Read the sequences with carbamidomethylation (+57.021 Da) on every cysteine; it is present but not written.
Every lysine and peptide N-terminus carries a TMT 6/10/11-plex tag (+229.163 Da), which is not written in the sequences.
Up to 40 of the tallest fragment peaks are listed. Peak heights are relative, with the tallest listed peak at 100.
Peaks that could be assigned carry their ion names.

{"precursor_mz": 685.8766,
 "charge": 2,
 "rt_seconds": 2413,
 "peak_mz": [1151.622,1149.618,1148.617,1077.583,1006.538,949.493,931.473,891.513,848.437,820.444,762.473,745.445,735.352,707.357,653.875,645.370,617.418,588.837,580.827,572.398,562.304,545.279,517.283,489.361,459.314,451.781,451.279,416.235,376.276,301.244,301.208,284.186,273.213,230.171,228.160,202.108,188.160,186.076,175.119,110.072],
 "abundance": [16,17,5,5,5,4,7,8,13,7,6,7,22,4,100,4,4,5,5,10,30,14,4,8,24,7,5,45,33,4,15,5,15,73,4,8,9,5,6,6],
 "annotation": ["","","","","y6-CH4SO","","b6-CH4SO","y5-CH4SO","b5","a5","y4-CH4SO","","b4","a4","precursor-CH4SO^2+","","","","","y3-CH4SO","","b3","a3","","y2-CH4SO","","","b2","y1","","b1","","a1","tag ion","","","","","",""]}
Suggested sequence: ADEW(kyn)LM(ox)K 90%
Modifications: oxidation to kynurenine on W4 and oxidation on M6
Formula: C55[13C]8H101N11[15N]2O18S

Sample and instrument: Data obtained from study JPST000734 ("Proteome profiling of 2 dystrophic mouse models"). The sample material stems from Mus musculus. Conditions of this sample: strain: C57BL/6 background; material: tibialis anterior muscle; health: mixed: healthy and Duchenne muscular dystrophy models; multiplexed genotypes: wild type, mdx, mdx52 (3 mice each); fraction: IEF fraction 36. The peptides come from proteins digested with trypsin. Instrument and fragmentation method: Q Exactive, HCD.